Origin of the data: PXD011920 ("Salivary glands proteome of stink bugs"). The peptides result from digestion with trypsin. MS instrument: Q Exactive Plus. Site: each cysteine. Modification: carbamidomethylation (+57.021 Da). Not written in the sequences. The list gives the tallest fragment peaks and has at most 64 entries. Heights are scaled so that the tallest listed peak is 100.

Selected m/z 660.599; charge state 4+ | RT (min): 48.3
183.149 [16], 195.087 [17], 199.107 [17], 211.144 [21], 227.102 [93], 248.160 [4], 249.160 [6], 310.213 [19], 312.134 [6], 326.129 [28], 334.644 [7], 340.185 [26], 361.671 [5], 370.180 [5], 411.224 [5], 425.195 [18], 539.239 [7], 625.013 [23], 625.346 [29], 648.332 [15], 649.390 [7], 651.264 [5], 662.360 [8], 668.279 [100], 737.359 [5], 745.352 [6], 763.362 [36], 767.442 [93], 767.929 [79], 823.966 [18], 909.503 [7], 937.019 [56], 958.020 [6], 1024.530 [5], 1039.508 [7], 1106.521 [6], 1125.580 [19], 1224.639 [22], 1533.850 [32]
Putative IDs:
1. GHMVNEVPEIPLVVTDKIQEYTK (prob. 99%)
Monoisotopic mass: 2638.3676 Da
Share of listed intensity explained: 69%
Cleavages seen: 15 of 22
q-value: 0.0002
Order not fixed by the main ion series: G1-H2, P8-E9, P11-L12, K17-E20, T22-K23
Peak assignments: 248.16 y2+ +TK; 411.22 y3+ +Y; 909.50 y7+; 1024.53 y8+ +D; 1125.58 y9+ +T; 1224.64 y10+ +V; 662.36 y11++ +V; 1533.85 y13+ +PL; 823.97 y14++ +I; 937.02 y16++ +PE; 625.01 y16+++; 195.09 b2+ +GH; 326.13 b3+ +M; 425.20 b4+ +V; 539.24 b5+ +N; 668.28 b6+ +E; 334.64 b6++; 1106.52 b10+; 183.15 internal IP-CO; 199.11 internal PE-CO; 211.14 internal IP; 227.10 internal PE; 310.21 internal PLV; 340.19 internal PEI; 649.39 internal PEIPLV; 625.35 y16+++ M+1